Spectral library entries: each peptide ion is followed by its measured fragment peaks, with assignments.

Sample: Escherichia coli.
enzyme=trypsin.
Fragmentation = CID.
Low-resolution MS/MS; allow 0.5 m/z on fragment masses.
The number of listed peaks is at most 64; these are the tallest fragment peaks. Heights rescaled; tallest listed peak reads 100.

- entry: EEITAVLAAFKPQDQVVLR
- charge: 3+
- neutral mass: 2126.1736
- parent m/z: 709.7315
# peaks
(263.11,15)
(419.21,7)
(437.30,8)
(447.19,18)
(477.77,38) "y_8^2"
(478.48,10)
(486.22,6) "y_4"
(508.22,18)
(517.23,12)
(526.26,16) "b_5-H2O"
(541.92,51) "y_9^2"
(578.36,6) "b_11-H2O^2"
(596.22,8)
(597.24,9)
(604.79,7)
(614.40,8) "y_5"
(615.37,60) "y_10^2"
(616.06,12)
(625.30,53) "b_6-H2O"
(626.19,10) "b_6-H2O iso1"
(640.32,6)
(644.38,7)
(650.98,100) "y_11^2"
(652.19,7)
(653.59,8)
(674.01,13)
(686.50,86) "y_12^2"
(687.38,9)
(689.65,6)
(691.31,21)
(692.19,15)
(693.10,10)
(697.64,10)
(732.59,14)
(738.38,31) "b_7-H2O"
(739.54,7) "b_7-H2O iso1"
(742.87,91) "y_13^2"
(743.54,46)
(744.35,7)
(756.24,10) "b_7"
(777.88,6)
(792.65,61) "y_14^2"
(793.79,7)
(805.50,6)
(809.44,39) "b_8-H2O"
(810.52,7) "b_8-H2O iso1"
(827.77,23)
(828.54,11)
(833.39,9)
(861.97,7) "b_16-H2O^2"
(878.46,25) "y_16^2"
(879.14,14)
(880.46,31)
(881.46,6)
(883.00,9)
(898.62,12) "b_9"
(933.82,6)
(934.44,18)
(935.16,36) "y_17^2"
(954.60,21) "y_8"
(990.83,16)
(991.61,9)
(1027.59,22) "b_10-H2O"
(1045.55,6) "b_10"
Estimated confidence: almost certain